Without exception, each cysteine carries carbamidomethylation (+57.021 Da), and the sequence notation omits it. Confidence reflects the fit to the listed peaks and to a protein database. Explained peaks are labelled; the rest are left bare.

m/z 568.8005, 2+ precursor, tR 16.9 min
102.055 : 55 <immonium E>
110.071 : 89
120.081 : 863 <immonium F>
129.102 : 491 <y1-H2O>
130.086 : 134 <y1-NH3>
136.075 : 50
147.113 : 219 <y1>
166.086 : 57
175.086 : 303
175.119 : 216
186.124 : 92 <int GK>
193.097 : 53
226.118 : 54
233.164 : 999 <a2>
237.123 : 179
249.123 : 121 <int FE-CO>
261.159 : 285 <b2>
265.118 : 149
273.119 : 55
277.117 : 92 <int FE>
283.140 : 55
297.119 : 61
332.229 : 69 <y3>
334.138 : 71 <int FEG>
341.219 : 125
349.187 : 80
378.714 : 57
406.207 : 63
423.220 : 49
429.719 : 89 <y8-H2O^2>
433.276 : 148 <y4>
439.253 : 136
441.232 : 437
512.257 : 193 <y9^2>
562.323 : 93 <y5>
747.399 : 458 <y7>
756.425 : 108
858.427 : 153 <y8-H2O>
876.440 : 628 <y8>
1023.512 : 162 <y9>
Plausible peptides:
  LFEGQETGKK 0.99
Modified residues: none; Chemical formula: C50H81N13O17; Calculated monoisotopic mass: 1135.5873 Da; Precursor mass error: -0.8 ppm; Protein match: Glycine--tRNA ligase (GARS1, P41250); Taxon: Homo sapiens; Precursor neutral mass: 1135.586 Da; Order not fixed by the main ion series: G4-Q5, G8-K9

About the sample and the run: Source organism: Homo sapiens. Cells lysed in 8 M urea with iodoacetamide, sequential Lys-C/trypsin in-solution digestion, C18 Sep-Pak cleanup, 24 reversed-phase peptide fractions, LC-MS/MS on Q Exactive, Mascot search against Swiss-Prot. Conditions of this sample: run type: fraction series; strain: HCCLM3; material: cells; health: hepatocellular carcinoma; method: Q Exactive, data-dependent LC-MS/MS. The technique used to fragment the peptides was HCD.